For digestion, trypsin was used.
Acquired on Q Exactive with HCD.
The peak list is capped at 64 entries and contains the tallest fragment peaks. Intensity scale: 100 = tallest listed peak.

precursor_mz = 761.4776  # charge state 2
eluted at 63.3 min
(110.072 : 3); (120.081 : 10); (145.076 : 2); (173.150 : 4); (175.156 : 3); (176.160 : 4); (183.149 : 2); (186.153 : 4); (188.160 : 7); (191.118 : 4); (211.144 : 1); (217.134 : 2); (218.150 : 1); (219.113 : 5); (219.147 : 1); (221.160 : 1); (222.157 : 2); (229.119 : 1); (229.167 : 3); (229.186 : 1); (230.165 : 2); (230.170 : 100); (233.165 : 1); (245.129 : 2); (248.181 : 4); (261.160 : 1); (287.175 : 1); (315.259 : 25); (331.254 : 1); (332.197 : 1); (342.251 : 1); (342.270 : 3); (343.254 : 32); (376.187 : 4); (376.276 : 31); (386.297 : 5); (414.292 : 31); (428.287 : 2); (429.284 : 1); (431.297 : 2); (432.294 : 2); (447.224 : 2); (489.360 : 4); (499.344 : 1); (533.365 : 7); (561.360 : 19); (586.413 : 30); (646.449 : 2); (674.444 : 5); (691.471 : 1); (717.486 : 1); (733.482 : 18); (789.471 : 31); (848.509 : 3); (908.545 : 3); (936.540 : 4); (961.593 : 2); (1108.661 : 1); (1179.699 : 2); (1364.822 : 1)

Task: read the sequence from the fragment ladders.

Precursor at m/z 761.4776 and 2+, hence neutral mass 1520.941 Da.

y ions read from the C-terminal end; the starting point is water plus a proton (19.018):
y1 376.276: +357.258 = K(+229.16)
y2 489.360: +113.084 = L/I
y3 586.413: +97.053 = P
y4 733.482: +147.069 = F
y5 848.509: +115.027 = D
y6 961.593: +113.084 = L/I
y7 1108.661: +147.068 = F
y8 1179.699: +71.038 = A
From the final y ion to the whole peptide (MH+): 342.25 = L/I with the terminal +229.16

b ladder from the N-terminus, baseline proton = 1.007:
b1 343.254: +342.247 = L/I with the terminal +229.16
b2 414.292: +71.038 = A
b3 561.360: +147.068 = F
b4 674.444: +113.084 = L/I
b5 789.471: +115.027 = D
b6 936.540: +147.069 = F
How far from the last b ion to MH+ minus water? 567.40 = a stretch that the mass alone does not identify

It matches (+229.16)-IAFLDFPLK(+229.16), which is 1520.937 Da by calculation. The masses do not tell L from I, so that choice is not read from the ladders.

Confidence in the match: 0.99
Annotation:
  120.081 immonium F
  183.149 int PL-CO
  191.118 int AF-CO
  211.144 int PL
  217.134 int FP-CO
  219.113 int AF
  229.119 int LD
  230.170 cleaved tag
  233.165 int FL-CO
  245.129 int FP
  261.160 int FL
  315.259 a1
  332.197 int AFL
  343.254 b1
  376.187 int FLD
  376.276 y1
  386.297 a2
  414.292 b2
  447.224 int AFLD
  489.360 y2
  533.365 a3
  561.360 b3
  586.413 y3
  646.449 a4
  674.444 b4
  733.482 y4
  789.471 b5
  848.509 y5
  908.545 a6
  936.540 b6
  961.593 y6
  1108.661 y7
  1179.699 y8